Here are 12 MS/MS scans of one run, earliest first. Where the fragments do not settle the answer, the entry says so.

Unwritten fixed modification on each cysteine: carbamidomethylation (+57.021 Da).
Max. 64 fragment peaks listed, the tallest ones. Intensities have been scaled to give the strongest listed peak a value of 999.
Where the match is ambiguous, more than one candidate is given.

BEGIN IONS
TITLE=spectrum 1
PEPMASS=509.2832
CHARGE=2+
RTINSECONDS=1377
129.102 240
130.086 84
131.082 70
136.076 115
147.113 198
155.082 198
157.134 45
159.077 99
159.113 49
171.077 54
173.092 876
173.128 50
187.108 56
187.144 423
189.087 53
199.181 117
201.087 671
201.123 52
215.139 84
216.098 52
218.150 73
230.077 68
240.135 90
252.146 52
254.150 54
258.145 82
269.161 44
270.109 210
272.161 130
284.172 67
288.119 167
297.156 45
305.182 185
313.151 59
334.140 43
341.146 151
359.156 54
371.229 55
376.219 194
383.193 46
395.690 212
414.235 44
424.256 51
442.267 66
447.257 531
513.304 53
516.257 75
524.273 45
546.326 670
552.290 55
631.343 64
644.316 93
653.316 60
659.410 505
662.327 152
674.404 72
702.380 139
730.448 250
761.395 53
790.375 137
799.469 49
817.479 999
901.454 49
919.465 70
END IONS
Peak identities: 817.48: y9; 173.09: a2; 201.09: b2; 546.33: y6; 447.26: y5; 659.41: y7; 730.45: y8; 129.10: y1-H2O; 270.11: b3-H2O; 147.11: y1; 376.22: y4; 305.18: y3; 288.12: b3; 341.15: b4-H2O; 272.16: internal SAL; 159.08: internal SA; 130.09: y1-NH3; 218.15: y2; 131.08: internal SA-CO; 371.23: internal SALV; 254.15: internal SAL-H2O; 359.16: b4; 201.12: y2-NH3; 799.47: y9-H2O
Likeliest peptide: AESALVAASAK
ID confidence: 99%
Modified residues: none; Mass error: +1.6 ppm; Measured neutral mass: 1016.552 Da; Residues the ladder does not order: A1-E2

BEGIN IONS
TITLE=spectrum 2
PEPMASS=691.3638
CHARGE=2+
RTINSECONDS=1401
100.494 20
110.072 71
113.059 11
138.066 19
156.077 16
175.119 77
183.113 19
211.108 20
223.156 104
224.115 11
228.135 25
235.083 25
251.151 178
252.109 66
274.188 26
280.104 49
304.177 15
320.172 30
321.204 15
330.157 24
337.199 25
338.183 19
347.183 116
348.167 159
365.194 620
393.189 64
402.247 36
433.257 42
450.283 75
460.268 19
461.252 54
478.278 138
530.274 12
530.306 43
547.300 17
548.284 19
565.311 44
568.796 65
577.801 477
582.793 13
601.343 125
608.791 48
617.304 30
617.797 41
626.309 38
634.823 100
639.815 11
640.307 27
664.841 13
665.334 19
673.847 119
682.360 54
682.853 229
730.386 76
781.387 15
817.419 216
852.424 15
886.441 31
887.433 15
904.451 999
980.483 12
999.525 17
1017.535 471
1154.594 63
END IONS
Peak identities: 904.45: y8; 365.19: b3; 577.80: y10^2; 1017.54: y9; 682.85: precursor-NH3^2; 817.42: y7; 251.15: internal HL; 348.17: b3-NH3; 478.28: b4; 601.34: y5; 347.18: b3-H2O; 223.16: internal HL-CO; 634.82: y11^2; 175.12: y1; 730.39: y6; 450.28: a4; 110.07: imm. H; 252.11: internal NH; 568.80: y10-H2O^2; 1154.59: y10; 682.36: precursor-H2O^2; 461.25: b4-NH3; 565.31: b5; 530.31: y4; 626.31: y11-NH3^2; 402.25: y3; 886.44: y8-H2O; 320.17: internal HLS-H2O; 274.19: y2; 228.14: b2; 337.20: a3; 211.11: b2-NH3; 548.28: b5-NH3; 460.27: b4-H2O; 338.18: internal HLS; 999.53: y9-H2O; 547.30: b5-H2O; 781.39: b7; 852.42: b8; 980.48: b9; 224.12: internal NH-CO
Likeliest peptide: LNHLSSEAQQVR
ID confidence: 99%
Modified residues: none; Mass error: +1.5 ppm; Measured neutral mass: 1380.713 Da; Residues the ladder does not order: none

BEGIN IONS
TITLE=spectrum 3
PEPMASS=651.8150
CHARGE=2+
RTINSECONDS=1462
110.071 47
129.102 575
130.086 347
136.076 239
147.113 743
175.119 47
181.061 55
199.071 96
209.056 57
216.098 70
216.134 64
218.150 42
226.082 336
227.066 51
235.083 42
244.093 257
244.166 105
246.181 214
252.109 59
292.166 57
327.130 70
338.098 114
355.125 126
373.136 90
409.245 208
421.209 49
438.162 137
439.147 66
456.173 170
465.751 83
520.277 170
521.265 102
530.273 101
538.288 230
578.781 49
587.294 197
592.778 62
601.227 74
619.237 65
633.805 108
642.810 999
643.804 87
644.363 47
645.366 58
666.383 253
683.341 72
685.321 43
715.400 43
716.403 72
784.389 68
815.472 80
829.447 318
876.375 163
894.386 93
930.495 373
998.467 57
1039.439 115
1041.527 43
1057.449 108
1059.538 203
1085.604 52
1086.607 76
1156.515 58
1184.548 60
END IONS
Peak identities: 642.81: precursor-H2O^2; 147.11: y1; 129.10: y1-H2O; 930.50: y7; 130.09: y1-NH3; 226.08: b2-H2O; 829.45: y6; 244.09: b2; 666.38: y5; 136.08: imm. Y; 538.29: y4; 246.18: y2; 409.25: y3; 1059.54: y8; 587.29: y9^2; 456.17: b4-H2O; 520.28: y4-H2O; 876.38: b7-H2O; 355.13: b3-H2O; 1039.44: b8-H2O; 1057.45: b8; 521.27: y4-NH3; 530.27: y8^2; 894.39: b7; 373.14: b3; 465.75: y7^2; 216.10: a2; 619.24: b5-H2O; 1156.52: b9; 292.17: internal YK; 227.07: b2-NH3; 578.78: y9-NH3^2; 421.21: internal YKE; 1041.53: y8-H2O
Likeliest peptide: ENETYKEYVK
ID confidence: 99%
Modified residues: none; Mass error: +1.2 ppm; Measured neutral mass: 1301.615 Da; Residues the ladder does not order: none

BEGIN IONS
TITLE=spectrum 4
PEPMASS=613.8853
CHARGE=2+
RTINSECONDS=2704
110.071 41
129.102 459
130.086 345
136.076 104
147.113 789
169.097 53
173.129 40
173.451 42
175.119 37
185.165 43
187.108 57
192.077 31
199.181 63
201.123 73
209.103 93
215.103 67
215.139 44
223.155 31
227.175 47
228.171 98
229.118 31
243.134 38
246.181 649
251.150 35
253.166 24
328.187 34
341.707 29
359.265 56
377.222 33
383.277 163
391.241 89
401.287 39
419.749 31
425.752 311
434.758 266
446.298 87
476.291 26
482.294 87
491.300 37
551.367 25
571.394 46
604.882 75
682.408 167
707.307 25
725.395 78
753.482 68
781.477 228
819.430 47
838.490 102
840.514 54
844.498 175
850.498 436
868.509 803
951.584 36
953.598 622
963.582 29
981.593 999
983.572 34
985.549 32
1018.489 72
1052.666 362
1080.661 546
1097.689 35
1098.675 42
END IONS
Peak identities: 981.59: b9; 868.51: b8; 147.11: y1; 246.18: y2; 953.60: a9; 1080.66: b10; 129.10: y1-H2O; 850.50: b8-H2O; 1052.67: a10; 130.09: y1-NH3; 425.75: b8-H2O^2; 434.76: b8^2; 781.48: b7; 844.50: y8; 682.41: b6; 383.28: b3; 228.17: y2-H2O; 391.24: b7^2; 482.29: b9-H2O^2; 446.30: y4; 604.88: precursor-H2O^2; 201.12: internal SI; 753.48: a7; 199.18: a2; 187.11: internal VS; 359.27: y3; 840.51: a8; 169.10: internal PA; 227.18: b2; 173.13: internal SI-CO; 491.30: b9^2; 983.57: y9-NH3; 963.58: b9-H2O; 341.71: b6^2; 551.37: b5
Likeliest peptide: ILRPAMVSIVK
ID confidence: 99%
Modified residues: none; Mass error: -1.6 ppm; Measured neutral mass: 1225.756 Da; Residues the ladder does not order: P4-A5

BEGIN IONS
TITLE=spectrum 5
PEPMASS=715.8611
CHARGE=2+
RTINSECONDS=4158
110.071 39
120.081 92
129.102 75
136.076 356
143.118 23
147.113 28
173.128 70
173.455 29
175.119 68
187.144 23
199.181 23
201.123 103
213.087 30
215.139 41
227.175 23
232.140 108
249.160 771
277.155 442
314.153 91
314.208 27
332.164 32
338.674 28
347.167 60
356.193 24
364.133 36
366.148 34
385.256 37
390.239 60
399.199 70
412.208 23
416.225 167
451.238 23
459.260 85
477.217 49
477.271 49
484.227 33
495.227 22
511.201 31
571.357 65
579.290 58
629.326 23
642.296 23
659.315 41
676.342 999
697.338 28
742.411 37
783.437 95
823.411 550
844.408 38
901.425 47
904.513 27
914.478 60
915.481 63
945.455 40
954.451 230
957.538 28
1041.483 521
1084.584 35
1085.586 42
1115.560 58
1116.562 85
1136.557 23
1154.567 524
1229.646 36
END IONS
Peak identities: 676.34: y6; 249.16: a2; 823.41: y7; 1154.57: y10; 1041.48: y9; 277.16: b2; 136.08: imm. Y; 954.45: y8; 416.23: y4; 232.14: y2; 201.12: internal LS; 120.08: imm. F; 314.15: internal LSM-H2O; 459.26: b4-H2O; 399.20: y4-NH3; 173.13: internal LS-CO; 175.12: y1; 390.24: b3; 579.29: y5; 477.27: b4; 659.32: y6-NH3; 366.15: internal SMF; 332.16: internal LSM; 338.67: y6^2; 314.21: internal ILS; 1136.56: y10-H2O; 412.21: y7^2; 227.18: internal IL; 199.18: internal IL-CO
Likeliest peptide: YILSMFPYPSGR
ID confidence: 99%
Modified residues: none; Mass error: +0.9 ppm; Measured neutral mass: 1429.708 Da; Residues the ladder does not order: Y1-I2, P9-S10

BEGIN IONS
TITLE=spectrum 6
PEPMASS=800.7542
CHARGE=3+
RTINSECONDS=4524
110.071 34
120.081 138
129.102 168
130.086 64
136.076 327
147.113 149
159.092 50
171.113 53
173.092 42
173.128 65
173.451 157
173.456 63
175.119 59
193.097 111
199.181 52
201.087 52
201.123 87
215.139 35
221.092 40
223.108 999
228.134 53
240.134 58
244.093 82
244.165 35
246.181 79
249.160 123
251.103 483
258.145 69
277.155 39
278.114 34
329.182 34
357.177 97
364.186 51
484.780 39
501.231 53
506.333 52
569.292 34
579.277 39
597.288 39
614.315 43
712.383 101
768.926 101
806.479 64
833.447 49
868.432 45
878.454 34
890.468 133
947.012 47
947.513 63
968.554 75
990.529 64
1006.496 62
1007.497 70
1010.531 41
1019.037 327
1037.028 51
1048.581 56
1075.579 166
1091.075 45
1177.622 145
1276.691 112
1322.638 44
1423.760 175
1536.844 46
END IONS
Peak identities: 223.11: a2; 251.10: b2; 136.08: imm. Y; 1019.04: y18^2; 1423.76: y12; 129.10: y1-H2O; 1075.58: y19^2; 147.11: y1; 1177.62: y10; 120.08: imm. F; 890.47: y15^2; 249.16: internal YL-CO; 1276.69: y11; 768.93: y13^2; 712.38: y12^2; 357.18: internal LNE; 201.12: internal SL; 244.09: internal NE; 246.18: y2; 258.15: internal LGS; 173.13: internal SL-CO; 806.48: y7; 130.09: y1-NH3; 990.53: y17^2; 947.51: y16^2 M+1; 240.13: internal LGS-H2O; 1048.58: y9; 171.11: internal LG; 228.13: internal LN; 506.33: y4; 364.19: b3; 833.45: y14^2; 947.01: y16^2; 1536.84: y13; 1010.53: y18-NH3^2; 277.16: internal YL
Likeliest peptide: SYLGSLNEIFVENQGKDFLVK
ID confidence: 99%
Modified residues: none; Mass error: +1.5 ppm; Measured neutral mass: 2399.241 Da; Residues the ladder does not order: S1-Y2, N13-Q14, G15-D17, F18-L19

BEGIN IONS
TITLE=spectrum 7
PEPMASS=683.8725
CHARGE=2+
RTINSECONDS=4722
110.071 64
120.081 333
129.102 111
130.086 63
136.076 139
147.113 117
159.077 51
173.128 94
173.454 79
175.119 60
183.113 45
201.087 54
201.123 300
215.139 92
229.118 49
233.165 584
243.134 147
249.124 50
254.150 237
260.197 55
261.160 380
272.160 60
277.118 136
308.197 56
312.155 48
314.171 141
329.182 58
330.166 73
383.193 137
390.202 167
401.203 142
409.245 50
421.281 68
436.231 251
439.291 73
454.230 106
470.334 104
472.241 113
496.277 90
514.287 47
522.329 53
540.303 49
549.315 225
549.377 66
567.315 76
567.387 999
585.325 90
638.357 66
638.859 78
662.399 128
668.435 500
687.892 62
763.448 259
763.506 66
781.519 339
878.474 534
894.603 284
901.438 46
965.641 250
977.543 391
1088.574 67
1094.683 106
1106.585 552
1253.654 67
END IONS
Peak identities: 233.17: a2; 1106.59: y10; 878.47: y8; 977.54: y9; 261.16: b2; 120.08: imm. F; 763.45: y7; 436.23: y4; 549.32: y5; 390.20: b3; 662.40: y6; 330.17: internal DTL; 1088.57: y10-H2O; 1253.65: y11; 175.12: y1; 312.16: internal DTL-H2O
Likeliest peptide: LFEVDTLIGGFR
ID confidence: 99%
Modified residues: none; Mass error: +0.9 ppm; Measured neutral mass: 1365.730 Da; Residues the ladder does not order: G9-F11
Likely co-fragmented peptide: ASLEALLTPPLLK, charge 2, m/z 683.42; its peaks: 147.11: y1; 159.08: b2; 260.20: y2; 272.16: b3; 401.20: b4; 470.33: y4; 472.24: b5; 567.39: y5; 585.33: b6; 668.44: y6; 781.52: y7; 894.60: y8; 965.64: y9; 1094.68: y10

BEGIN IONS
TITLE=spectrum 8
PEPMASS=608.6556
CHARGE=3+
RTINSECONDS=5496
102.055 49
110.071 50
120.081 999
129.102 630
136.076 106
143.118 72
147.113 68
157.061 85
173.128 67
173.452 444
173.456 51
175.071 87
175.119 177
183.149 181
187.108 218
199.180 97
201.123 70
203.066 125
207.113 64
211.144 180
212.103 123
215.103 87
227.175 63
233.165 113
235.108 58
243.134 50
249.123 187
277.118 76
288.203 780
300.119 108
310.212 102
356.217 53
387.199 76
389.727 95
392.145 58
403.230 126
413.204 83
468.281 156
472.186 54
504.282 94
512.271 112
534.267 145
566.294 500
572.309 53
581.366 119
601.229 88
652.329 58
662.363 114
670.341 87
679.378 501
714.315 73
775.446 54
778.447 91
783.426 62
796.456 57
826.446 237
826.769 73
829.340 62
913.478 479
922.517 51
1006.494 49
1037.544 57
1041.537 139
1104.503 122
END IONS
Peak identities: 120.08: imm. F; 288.20: y2; 679.38: y5; 566.29: y4; 913.48: y7; 826.45: y6; 183.15: internal PI-CO; 211.14: internal PI; 175.12: y1; 468.28: internal PIVTG; 1041.54: y8; 403.23: y3; 203.07: b2; 581.37: internal PIVTGI; 512.27: b5; 300.12: b3; 136.08: imm. Y; 310.21: internal PIV; 175.07: a2; 670.34: b7; 413.20: b4; 201.12: internal VT; 173.13: internal VT-CO; 207.11: internal SF-CO; 783.43: b8; 652.33: b7-H2O; 235.11: internal SF
Likeliest peptide: SDPIVTGIQSFIYDIR
ID confidence: 99%
Modified residues: none; Mass error: -0.8 ppm; Measured neutral mass: 1822.945 Da; Residues the ladder does not order: S1-D2, T6-G7

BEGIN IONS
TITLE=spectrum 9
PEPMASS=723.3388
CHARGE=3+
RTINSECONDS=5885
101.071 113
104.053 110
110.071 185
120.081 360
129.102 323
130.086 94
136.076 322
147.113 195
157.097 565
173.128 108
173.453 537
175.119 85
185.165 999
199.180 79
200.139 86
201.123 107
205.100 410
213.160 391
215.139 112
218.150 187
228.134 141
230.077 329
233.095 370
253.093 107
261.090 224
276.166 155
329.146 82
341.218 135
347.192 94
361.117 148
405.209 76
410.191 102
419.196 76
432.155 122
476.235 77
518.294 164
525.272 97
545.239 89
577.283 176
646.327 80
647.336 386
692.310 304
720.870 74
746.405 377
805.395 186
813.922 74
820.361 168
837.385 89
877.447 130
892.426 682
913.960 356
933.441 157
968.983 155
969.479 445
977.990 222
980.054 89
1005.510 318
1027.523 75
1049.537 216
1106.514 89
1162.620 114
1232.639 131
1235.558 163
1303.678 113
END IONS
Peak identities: 647.34: y5; 746.41: y6; 120.08: imm. F; 230.08: b2; 820.36: b7; 518.29: y4; 1235.56: y10; 933.44: b8; 276.17: y2; 361.12: b3; 877.45: y7; 432.16: b4; 101.07: imm. Q; 104.05: imm. M; 1106.51: y9; 545.24: b5; 175.12: y1; 405.21: y3
Likeliest peptide: DNMALQFIEDNMVELETR
ID confidence: 99%
Modified residues: none; Mass error: +0.9 ppm; Measured neutral mass: 2166.995 Da; Residues the ladder does not order: D1-N2, Q6-F7, D10-N11
Likely co-fragmented peptide: LVQAEVSHANILSIDTEEAK, charge 3, m/z 723.05; its peaks: 147.11: y1; 213.16: b2; 218.15: y2; 341.22: b3; 347.19: y3; 476.24: y4; 577.28: y5; 692.31: y6; 805.40: y7; 892.43: y8; 1005.51: y9; 1049.54: b10; 1162.62: b11; 1232.64: y11; 1303.68: y12

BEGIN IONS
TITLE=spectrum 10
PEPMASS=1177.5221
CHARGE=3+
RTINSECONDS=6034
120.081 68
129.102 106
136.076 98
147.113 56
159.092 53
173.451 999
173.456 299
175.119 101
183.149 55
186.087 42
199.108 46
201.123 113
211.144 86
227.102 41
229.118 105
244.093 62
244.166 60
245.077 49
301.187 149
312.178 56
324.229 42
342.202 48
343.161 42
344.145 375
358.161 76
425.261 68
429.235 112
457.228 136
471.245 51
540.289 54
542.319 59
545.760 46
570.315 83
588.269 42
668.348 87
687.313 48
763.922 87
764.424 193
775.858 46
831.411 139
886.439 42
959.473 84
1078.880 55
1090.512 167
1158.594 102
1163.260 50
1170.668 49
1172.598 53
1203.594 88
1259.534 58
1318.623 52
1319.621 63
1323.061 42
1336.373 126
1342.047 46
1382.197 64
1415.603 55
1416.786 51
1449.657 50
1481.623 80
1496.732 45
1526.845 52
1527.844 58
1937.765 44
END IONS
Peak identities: 344.15: b3; 1090.51: y8; 831.41: y6; 457.23: b4; 201.12: a2; 429.24: a4; 229.12: b2; 175.12: y1; 136.08: imm. Y; 1203.59: y9; 668.35: y5; 959.47: y7; 570.32: b5; 358.16: internal EDL; 425.26: y3; 1319.62: y10 M+1; 542.32: a5; 312.18: y2; 1415.60: y23^2; 540.29: y4; 1318.62: y10; 471.25: internal EDLL; 1449.66: y11; 342.20: internal DLL; 775.86: y12^2; 545.76: y8^2; 1323.06: y21^2; 886.44: b8
Likeliest peptide: VEDLLMNAQMAEDEIM(+15.99)MTMDIMQYQDIHR
ID confidence: 35%
Lower-ranked matches: VEDLLMNAQMAEDEIMM(+15.99)TMDIMQYQDIHR (prob. 30%); VEDLLMNAQM(+15.99)AEDEIMMTMDIMQYQDIHR (prob. 30%)
Same sequence; the site is what is uncertain.
Measured neutral mass: 3529.544 Da

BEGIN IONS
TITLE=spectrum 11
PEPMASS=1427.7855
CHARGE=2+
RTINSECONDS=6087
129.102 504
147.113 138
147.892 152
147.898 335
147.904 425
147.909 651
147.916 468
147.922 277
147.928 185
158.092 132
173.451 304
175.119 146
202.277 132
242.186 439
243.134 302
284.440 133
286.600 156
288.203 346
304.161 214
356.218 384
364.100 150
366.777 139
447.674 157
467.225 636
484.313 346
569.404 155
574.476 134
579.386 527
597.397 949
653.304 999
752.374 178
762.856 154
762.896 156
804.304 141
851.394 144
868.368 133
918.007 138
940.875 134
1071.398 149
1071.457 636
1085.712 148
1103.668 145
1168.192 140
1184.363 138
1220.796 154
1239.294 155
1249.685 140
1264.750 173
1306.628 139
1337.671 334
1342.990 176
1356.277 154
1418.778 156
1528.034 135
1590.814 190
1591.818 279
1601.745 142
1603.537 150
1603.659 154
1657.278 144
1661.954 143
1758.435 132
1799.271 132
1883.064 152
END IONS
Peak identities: 597.40: b5; 579.39: b5-H2O; 356.22: b3; 288.20: y2; 484.31: b4; 1337.67: y11; 243.13: b2; 1591.82: y14 M+1; 1590.81: y14; 1264.75: b11; 1418.78: precursor-H2O^2; 569.40: a5; 175.12: y1; 158.09: y1-NH3
Likeliest peptide: EIIKIPNLTELPGVPDYIEGIFDLR
ID confidence: 90%
Modified residues: none; Mass error: +1.3 ppm; Measured neutral mass: 2853.556 Da; Residues the ladder does not order: E1-I2, P6-L11, P12-V14, P15-D23

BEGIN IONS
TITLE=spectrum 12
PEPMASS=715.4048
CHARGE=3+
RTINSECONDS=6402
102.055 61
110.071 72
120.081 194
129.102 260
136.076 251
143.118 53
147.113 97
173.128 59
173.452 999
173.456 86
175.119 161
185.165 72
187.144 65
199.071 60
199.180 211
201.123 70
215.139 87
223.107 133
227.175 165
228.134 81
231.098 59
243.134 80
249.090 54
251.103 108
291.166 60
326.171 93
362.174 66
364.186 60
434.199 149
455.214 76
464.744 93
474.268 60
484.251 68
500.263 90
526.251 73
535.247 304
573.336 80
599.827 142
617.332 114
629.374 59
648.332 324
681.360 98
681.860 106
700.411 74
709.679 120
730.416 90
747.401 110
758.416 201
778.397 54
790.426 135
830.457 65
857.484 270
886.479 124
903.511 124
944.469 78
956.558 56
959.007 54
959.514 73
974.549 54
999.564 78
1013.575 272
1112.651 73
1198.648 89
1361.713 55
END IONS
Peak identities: 129.10: y1-H2O; 199.18: a2; 120.08: imm. F; 227.18: b2; 886.48: y8; 147.11: y1; 999.56: y9; 959.51: y17^2; 1112.65: y10; 110.07: imm. H; 201.12: y2-NH3; 484.25: y4; 102.06: imm. E
Likeliest peptide: IIITEFSDILIGFVVHEAK
ID confidence: 90%
Modified residues: none; Mass error: -0.2 ppm; Measured neutral mass: 2143.193 Da; Residues the ladder does not order: I3-I9, G12-V15, H16-A18
Likely co-fragmented peptide: TM(+15.99)LLAAIESALGVVNAVDIAR, charge 3, m/z 715.06; its peaks: 175.12: y1; 249.09: b2; 362.17: b3; 474.27: y4; 573.34: y5; 617.33: b6; 730.42: b7; 758.42: y7; 857.48: y8; 956.56: y9; 1013.58: y10

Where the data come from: The study's record names Sulfurospirillum multivorans and Sulfurospirillum cavolei NBRC 109482. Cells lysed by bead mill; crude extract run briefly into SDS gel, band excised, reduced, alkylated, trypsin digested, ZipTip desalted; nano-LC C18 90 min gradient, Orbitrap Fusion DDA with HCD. The sample: material: cells; extract: crude extract, short SDS gel cleanup. enzyme=trypsin. Instrument used: Orbitrap Fusion. Fragmentation used: HCD.